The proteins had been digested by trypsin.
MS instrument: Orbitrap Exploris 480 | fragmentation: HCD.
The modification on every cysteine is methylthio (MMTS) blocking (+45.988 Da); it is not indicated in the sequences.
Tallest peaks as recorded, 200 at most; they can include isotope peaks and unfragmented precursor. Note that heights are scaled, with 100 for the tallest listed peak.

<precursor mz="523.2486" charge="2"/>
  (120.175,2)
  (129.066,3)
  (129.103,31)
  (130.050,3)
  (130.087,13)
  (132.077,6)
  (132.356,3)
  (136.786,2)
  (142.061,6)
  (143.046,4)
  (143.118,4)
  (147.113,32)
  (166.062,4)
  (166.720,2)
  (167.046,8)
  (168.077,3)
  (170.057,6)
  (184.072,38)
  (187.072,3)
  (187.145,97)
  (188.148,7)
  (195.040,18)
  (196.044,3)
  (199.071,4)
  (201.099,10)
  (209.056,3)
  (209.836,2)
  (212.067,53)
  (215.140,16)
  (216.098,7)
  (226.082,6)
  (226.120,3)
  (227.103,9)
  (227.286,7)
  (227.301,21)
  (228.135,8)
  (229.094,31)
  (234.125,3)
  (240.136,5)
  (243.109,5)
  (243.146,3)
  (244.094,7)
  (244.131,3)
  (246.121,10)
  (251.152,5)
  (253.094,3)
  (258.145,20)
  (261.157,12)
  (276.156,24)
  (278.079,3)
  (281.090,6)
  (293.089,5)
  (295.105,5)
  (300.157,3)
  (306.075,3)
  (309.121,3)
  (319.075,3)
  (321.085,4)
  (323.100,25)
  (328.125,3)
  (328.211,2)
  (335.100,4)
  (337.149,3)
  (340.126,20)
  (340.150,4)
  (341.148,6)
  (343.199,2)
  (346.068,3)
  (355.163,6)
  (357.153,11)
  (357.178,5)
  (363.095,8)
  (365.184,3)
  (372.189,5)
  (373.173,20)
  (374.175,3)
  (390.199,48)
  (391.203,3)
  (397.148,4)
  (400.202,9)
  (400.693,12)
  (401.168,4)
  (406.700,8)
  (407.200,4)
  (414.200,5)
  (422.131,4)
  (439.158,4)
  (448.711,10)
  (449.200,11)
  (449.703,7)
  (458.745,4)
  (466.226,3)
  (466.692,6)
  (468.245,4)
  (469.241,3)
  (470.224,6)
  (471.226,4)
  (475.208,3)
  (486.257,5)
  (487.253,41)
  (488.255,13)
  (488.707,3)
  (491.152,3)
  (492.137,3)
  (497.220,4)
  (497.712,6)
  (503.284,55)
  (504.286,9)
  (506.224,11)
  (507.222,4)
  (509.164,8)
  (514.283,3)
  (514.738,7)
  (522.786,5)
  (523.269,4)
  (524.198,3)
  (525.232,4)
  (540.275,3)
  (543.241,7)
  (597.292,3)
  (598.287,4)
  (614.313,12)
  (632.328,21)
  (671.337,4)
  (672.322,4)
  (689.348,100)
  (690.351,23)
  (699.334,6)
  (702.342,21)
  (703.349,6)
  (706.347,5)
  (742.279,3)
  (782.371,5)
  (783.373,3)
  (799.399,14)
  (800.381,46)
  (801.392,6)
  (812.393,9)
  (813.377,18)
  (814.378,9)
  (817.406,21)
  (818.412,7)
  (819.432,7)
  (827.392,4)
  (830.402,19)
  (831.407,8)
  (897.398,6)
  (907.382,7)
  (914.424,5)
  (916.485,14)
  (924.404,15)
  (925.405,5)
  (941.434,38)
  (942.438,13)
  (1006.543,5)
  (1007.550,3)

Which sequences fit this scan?
NNQGELNEK
Confidence in the match: secure, 99%

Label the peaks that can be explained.
689.348 y6, 503.284 y4, 212.067 b2-NH3, 390.199 y3, 800.381 y7-NH3, 147.113 y1, 229.094 b2, 129.103 y1-H2O, 276.156 y2, 690.351 y6 iso1, 817.406 y7, 632.328 y5, 340.126 b3-NH3, 373.173 y3-NH3, 258.145 y2-H2O, 799.399 y7-H2O, 130.087 y1-NH3, 400.693 y7-NH3++, 614.313 y5-H2O, 357.153 b3, 201.099 a2, 400.202 y7-H2O++, 504.286 y4 iso1, 228.135 int(LN), 818.412 y7 iso1, 244.094 int(NE), 216.098 int(NE-CO), 514.738 precursor-NH3++, 226.082 int(NE-H2O), 357.178 int(ELN), 486.257 y4-NH3, 414.200 int(GELN), 243.109 int(NQ), 914.424 y8-NH3, 372.189 y3-H2O, 671.337 y6-H2O, 397.148 b4-NH3, 672.322 y6-NH3, 300.157 int(GEL), 391.203 y3 iso1, 374.175 y3-NH3 iso1, 187.072 int(GE), 466.226 y8++

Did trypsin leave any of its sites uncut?
Zero missed sites.